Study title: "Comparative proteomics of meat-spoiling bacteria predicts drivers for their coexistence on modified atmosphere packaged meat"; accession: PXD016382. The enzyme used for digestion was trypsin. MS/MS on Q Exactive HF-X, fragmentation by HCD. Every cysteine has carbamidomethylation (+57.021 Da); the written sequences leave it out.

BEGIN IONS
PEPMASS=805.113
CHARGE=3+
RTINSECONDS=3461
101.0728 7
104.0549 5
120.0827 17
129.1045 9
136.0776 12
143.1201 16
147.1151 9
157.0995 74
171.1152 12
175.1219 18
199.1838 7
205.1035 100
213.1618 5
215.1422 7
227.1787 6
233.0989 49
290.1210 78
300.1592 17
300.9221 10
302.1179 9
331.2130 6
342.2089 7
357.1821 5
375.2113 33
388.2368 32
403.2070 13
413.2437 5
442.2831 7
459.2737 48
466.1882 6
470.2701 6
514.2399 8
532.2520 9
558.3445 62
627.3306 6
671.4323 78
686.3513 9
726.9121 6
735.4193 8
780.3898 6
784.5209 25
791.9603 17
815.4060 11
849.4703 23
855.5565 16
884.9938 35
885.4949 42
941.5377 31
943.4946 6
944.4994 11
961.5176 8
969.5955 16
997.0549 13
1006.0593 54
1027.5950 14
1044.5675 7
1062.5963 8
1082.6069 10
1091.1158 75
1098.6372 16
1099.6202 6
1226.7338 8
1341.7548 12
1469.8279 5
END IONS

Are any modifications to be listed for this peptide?
No modifications to list.

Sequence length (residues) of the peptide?
Peptide length = 23 residues.

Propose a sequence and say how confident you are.
TMGIELADLQDKENAILVAGGVR
Reliability: high, 99%

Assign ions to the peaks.
101.0728 imm Q, 104.0549 imm M, 129.1045 internal GV-CO, 143.1201 internal GI-CO, 157.0995 internal GV, 171.1152 internal GI, 175.1219 y1, 199.1838 internal IL-CO, 205.1035 a2, 213.1618 internal LV, 227.1787 internal IL, 233.0989 b2, 290.1210 b3, 300.1592 internal GIE, 331.2130 y3, 357.1821 internal DLQ, 375.2113 a4, 388.2368 y4, 403.2070 b4, 413.2437 internal GIEL, 459.2737 y5, 514.2399 b5-H2O, 532.2520 b5, 558.3445 y6, 627.3306 b6-H2O, 671.4323 y7, 726.9121 y14-NH3(2+), 735.4193 y14(2+), 784.5209 y8, 791.9603 y15(2+), 815.4060 b15(2+), 849.4703 y16(2+), 855.5565 y9, 884.9938 y17(2+), 885.4949 y17(2+)+i, 941.5377 y18(2+), 944.4994 b9, 969.5955 y10, 997.0549 y19-H2O(2+), 1006.0593 y19(2+), 1062.5963 y20(2+), 1082.6069 y21-NH3(2+), 1091.1158 y21(2+), 1098.6372 y11, 1226.7338 y12, 1341.7548 y13, 1469.8279 y14

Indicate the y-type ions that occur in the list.
y1, y3, y4, y5, y6, y7, y8, y9, y10, y11, y12, y13, y14, y15, y16, y17, y18, y19, y20 and y21.

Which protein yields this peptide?
RNA polymerase subunit sigma-70 (deoR, A0A1D2LIC1, Brochothrix thermosphacta), residues 260 to 282.

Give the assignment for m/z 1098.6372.
m/z 1098.6372 is y11: the last 11 residues (ENAILVAGGVR), charge 1+.